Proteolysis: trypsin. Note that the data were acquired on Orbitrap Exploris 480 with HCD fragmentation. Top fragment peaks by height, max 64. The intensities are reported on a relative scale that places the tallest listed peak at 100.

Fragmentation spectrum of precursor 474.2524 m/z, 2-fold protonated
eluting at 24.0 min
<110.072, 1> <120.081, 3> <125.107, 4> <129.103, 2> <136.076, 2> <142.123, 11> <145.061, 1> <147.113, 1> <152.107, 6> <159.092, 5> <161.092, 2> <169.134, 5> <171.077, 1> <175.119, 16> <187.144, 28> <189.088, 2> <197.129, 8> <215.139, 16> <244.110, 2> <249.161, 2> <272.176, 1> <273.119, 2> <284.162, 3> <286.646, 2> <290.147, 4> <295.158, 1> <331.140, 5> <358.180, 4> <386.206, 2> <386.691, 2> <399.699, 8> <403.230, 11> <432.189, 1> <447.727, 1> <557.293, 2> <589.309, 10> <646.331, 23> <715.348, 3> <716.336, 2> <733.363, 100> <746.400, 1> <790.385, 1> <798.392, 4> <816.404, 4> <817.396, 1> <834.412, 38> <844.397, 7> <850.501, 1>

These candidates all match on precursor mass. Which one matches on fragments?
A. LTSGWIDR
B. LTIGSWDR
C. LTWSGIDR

Result: A, LTSGWIDR.

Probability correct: 99%
Assignments: 733.363 is y6; 834.412 is y7; 187.144 is a2; 646.331 is y5; 175.119 is y1; 215.139 is b2; 403.230 is y3; 589.309 is y4; 197.129 is b2-H2O; 331.140 is internal-SGW; 159.092 is immonium W; 816.404 is y7-H2O; 358.180 is y6-H2O 2+; 290.147 is y2; 715.348 is y6-H2O; 284.162 is b3-H2O; 716.336 is y6-NH3; 386.206 is y3-NH3; 161.092 is internal-TS-CO; 273.119 is y2-NH3; 189.088 is internal-TS; 286.646 is y4-NH3 2+; 244.110 is internal-GW; 171.077 is internal-TS-H2O; 145.061 is internal-SG; 295.158 is y4 2+; 432.189 is internal-TSGW